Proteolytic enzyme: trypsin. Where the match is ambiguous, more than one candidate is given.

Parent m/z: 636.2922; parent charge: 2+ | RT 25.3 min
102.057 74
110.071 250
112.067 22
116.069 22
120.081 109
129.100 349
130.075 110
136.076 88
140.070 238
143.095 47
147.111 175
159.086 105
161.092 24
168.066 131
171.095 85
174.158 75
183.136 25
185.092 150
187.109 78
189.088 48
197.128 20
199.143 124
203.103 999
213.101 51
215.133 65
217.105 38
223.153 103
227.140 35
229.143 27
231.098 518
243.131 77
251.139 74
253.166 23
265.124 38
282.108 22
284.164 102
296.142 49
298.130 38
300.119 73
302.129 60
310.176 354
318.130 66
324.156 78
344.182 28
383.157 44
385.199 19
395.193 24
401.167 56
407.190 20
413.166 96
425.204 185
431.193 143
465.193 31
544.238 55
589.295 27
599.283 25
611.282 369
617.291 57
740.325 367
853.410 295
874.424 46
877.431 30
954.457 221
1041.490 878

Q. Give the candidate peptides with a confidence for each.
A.
1. TESTLEWDYK	99%

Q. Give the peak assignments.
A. {"136.076": "Imm-Y", "147.111": "y1", "161.092": "internal-ST-CO", "189.088": "internal-ST", "203.103": "a2", "231.098": "b2", "300.119": "b3-H2O", "310.176": "y2", "318.130": "b3", "344.182": "internal-TLE", "401.167": "b4-H2O", "407.190": "y3-H2O", "425.204": "y3", "544.238": "internal-LEWD", "611.282": "y4", "740.325": "y5", "853.410": "y6", "954.457": "y7", "1041.490": "y8"}